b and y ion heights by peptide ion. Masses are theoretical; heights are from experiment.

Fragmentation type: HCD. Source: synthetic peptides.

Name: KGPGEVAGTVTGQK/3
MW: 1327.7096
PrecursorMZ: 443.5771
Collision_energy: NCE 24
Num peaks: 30
147.11 10 y1
186.12 2 b2
217.12 6 y4^2
235.12 3 b5^2
266.66 8 y5^2
275.17 3 y2
283.18 2 b3
284.66 8 b6^2
317.18 2 y6^2
320.18 9 b7^2
332.19 25 y3
340.20 3 b4
345.69 2 y7^2
348.69 2 b8^2
399.21 6 b9^2
430.75 2 y9^2
433.24 100 y4
469.24 66 b5
499.27 5 b11^2
532.31 37 y5
568.31 94 b6
572.30 3 y12^2
591.81 3 b13^2
633.36 16 y6
639.35 28 b7
690.38 63 y7
696.37 21 b8
761.42 21 y8
797.42 31 b9
896.48 7 b10

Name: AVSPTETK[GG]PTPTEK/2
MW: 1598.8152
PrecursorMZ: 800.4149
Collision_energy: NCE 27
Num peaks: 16
171.11 13 b2
258.14 9 b3
474.26 12 y4
623.32 4 y10^2
662.84 5 b12^2
671.85 100 y11^2
672.36 62 y6
715.36 91 y12^2
764.90 5 y13^2
914.49 10 y7
928.47 7 b8
1015.54 15 y8
1144.58 8 y9
1245.63 9 y10
1342.68 24 y11
1429.72 13 y12

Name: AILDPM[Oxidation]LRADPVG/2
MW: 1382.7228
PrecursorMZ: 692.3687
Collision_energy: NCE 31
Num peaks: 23
175.11 1 y2
185.13 83 b2
272.16 31 y3
298.21 17 b3
387.19 3 y4
413.24 16 b4
486.25 72 y9^2
543.77 4 y10^2
556.79 2 b10^2
600.31 4 y11^2
605.32 5 b11^2
614.33 6 y6
657.33 2 b6
727.41 5 y7
770.41 1 b7
874.45 4 y8
926.51 2 b8
971.50 100 y9
997.55 3 b9
1086.52 40 y10
1112.58 23 b10
1199.61 29 y11
1209.63 2 b11

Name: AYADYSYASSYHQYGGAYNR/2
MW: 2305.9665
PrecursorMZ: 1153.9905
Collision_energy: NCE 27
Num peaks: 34
175.12 31 y1
235.11 27 b2
289.16 15 y2
306.14 9 b3
421.17 36 b4
452.23 21 y3
523.26 11 y4
580.28 15 y5
584.24 19 b5
637.31 72 y6
671.27 18 b6
701.81 9 y12^2
737.33 13 y13^2
800.37 81 y7
818.86 27 y14^2
834.33 15 b7
862.38 43 y15^2
905.37 13 b8
928.43 68 y8
943.91 100 y16^2
992.40 7 b9
1001.42 32 y17^2
1036.94 44 y18^2
1065.49 86 y9
1118.47 9 y19^2
1228.55 38 y10
1315.58 52 y11
1379.55 39 b12
1402.61 77 y12
1473.65 72 y13
1507.61 28 b13
1636.71 41 y14
1670.68 16 b14
1723.75 31 y15

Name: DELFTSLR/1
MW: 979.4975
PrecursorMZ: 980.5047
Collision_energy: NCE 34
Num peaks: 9
175.12 100 y1
245.08 41 b2
288.20 9 y2
358.16 60 b3
375.24 9 y3
476.28 9 y4
505.23 11 b4
736.44 48 y6
865.48 82 y7